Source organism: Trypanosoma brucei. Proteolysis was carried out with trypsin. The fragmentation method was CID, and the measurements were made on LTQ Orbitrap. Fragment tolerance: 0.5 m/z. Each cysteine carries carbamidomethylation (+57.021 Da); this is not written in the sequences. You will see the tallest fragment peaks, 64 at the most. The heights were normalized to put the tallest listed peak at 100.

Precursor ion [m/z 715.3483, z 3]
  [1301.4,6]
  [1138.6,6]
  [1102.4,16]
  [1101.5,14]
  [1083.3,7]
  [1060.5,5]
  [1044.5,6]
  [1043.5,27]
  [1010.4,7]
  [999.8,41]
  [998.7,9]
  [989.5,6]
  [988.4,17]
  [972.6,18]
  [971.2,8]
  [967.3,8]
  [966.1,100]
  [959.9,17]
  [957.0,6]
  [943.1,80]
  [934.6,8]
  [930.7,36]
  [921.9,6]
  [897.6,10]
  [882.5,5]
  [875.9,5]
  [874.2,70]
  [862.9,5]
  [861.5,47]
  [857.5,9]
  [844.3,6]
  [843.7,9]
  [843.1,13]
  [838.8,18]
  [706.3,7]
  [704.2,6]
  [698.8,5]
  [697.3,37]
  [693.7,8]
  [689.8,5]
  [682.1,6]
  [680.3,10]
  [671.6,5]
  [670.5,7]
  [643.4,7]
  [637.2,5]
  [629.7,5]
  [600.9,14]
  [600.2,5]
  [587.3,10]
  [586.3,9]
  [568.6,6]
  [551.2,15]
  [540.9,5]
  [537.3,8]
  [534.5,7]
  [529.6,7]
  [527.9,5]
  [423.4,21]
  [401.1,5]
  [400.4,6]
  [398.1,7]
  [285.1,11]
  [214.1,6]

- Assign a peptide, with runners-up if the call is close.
  - NVAIADGEM(+15.99)AIAEEQYYIK - 99%

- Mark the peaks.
  - 214.1: b2
- 285.1: b3
- 398.1: b4
- 423.4: y3
- 551.2: b11(2+)
- 586.3: y4
- 697.3: y5-NH3
- 838.8: y14(2+)
- 843.7: y6
- 861.5: b16(2+)
- 874.2: y15(2+)
- 930.7: y16(2+)
- 943.1: b17(2+)
- 966.1: y17(2+)
- 972.6: y7
- 988.4: b10
- 989.5: b10+i
- 999.8: b18(2+)
- 1043.5: y8
- 1044.5: y8+i
- 1101.5: b11
- 1138.6: y9-H2O